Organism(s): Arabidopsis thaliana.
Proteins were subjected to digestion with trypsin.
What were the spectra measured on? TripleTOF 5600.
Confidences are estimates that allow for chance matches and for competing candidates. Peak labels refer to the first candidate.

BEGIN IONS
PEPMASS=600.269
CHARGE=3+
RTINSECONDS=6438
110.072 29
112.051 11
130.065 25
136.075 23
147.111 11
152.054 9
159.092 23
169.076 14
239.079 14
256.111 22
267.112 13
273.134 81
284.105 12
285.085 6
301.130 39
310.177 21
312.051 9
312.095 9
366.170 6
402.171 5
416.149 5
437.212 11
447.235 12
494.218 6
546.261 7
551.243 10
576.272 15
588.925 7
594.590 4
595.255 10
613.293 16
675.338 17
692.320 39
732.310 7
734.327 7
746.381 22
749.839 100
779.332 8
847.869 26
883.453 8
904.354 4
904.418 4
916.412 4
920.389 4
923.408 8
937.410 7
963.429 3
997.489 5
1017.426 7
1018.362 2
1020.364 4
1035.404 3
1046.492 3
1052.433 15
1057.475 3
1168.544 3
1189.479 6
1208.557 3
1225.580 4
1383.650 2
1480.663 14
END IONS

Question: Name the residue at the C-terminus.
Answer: Lysine (K).

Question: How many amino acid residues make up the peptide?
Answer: The peptide is 16 residues long.

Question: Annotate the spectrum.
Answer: imm(H) (110.07) | imm(Y) (136.08) | y1 (147.11) | imm(W) (159.09) | a2 (273.13) | b2-NH3 (284.11) | b2 (301.13) | y2 (310.18) | b3 (416.15) | internal HAVE (437.21) | y3 (447.24) | y4 (576.27) | parent-NH3+++ (594.59) | y11++ (613.29) | y5 (675.34) | y13++ (692.32) | y6 (746.38) | y14++ (749.84) | y7 (883.45) | y8 (997.49) | b10-H2O (1035.40) | y10 (1168.54) | y11-NH3 (1208.56) | y11 (1225.58) | y13 (1383.65) | y14-H2O (1480.66)

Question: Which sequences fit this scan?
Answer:
#1 NWDGTGGNNHAVEHYK (99%)

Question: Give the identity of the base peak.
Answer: The annotation at m/z 749.839 is y14++, which stands for the last 14 residues (DGTGGNNHAVEHYK), charge 2+.

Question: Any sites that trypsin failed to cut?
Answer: Missed sites: 0.

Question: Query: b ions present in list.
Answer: b2 and b3.